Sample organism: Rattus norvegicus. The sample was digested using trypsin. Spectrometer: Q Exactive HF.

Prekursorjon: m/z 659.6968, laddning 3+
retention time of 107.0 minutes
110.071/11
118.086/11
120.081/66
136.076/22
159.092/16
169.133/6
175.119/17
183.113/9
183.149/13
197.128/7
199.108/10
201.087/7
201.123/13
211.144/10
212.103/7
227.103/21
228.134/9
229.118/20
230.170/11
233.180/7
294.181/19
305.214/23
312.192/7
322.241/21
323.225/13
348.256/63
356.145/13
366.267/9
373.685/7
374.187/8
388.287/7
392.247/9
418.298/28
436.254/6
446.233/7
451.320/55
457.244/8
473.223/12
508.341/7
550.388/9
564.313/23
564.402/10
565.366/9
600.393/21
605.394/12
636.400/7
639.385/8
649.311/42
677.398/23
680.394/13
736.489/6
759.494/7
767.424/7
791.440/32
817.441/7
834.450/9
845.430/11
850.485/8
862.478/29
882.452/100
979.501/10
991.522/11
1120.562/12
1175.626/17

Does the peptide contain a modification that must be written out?
Yes. What should be reported: a TMTpro tag on the N-terminus.

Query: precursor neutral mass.
1976.069 Da, the result of (m/z minus 1.00728) times 3.

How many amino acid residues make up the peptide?
Number of residues: 15.

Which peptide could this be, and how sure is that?
(tmtpro)-LFDSDPITVVLPEEV
Assignment confidence: confident
Could also be: none in contention

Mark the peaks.
118.086 = y1, 473.223 = y4, 418.298 = b1, 565.366 = b2, 680.394 = b3, 767.424 = b4, 882.452 = b5, 979.501 = b6, 229.118 = y2-H2O, 1175.626 = b8-H2O, 294.181 = int PIT-H2O, 312.192 = int PIT, 356.145 = int PEE, 120.081 = Imm-F, 305.214 = tag ion

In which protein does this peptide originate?
Clusterin (Clu, P05371), residues 407 to 421 (shared; other genes: 1).

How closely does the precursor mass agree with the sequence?
The mass error is +0.4 ppm, as the calculated m/z is 659.6966.

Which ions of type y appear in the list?
y1 and y4.